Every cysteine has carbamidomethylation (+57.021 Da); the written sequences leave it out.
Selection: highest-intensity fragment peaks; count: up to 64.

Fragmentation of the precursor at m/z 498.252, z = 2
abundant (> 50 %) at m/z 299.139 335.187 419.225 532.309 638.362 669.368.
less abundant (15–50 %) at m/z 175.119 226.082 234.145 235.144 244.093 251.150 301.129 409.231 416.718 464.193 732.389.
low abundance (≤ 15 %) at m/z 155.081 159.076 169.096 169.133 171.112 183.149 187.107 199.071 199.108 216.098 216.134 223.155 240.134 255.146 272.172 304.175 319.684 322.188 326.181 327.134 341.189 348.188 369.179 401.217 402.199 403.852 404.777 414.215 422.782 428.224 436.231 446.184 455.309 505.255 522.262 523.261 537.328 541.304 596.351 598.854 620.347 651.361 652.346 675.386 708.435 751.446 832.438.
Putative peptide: YYHLANSK (confidence 99%)
Molecular formula: C46H66N12O13
Calculated monoisotopic mass: 994.4872 Da
Bond coverage: 6 of 7
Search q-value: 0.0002
Neutral mass: 994.489 Da
Order not fixed by the main ion series: S7-K8
Fragment ions:
y2-H2O: 216.134
internal-HL-CO: 223.155
y2: 234.145
internal-HL: 251.150
a2: 299.139
internal-YH: 301.129
internal-HLA: 322.188
y6-H2O^2: 326.181
b2: 327.134
y6^2: 335.187
y3: 348.188
y4-H2O: 401.217
y4-NH3: 402.199
internal-YHL: 414.215
y7^2: 416.718
y4: 419.225
internal-HLAN: 436.231
b3-H2O: 446.184
b3: 464.193
y5: 532.309
y6-H2O: 651.361
y6-NH3: 652.346
y6: 669.368
y7: 832.438

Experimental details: The sample derives from Nicotiana benthamiana. Recorded for this sample: material: leaf; treatment: AZD-8055 (TOR inhibitor); dose: 10 µM. The digest was prepared with trypsin. MS instrument: Q Exactive | fragmentation: HCD.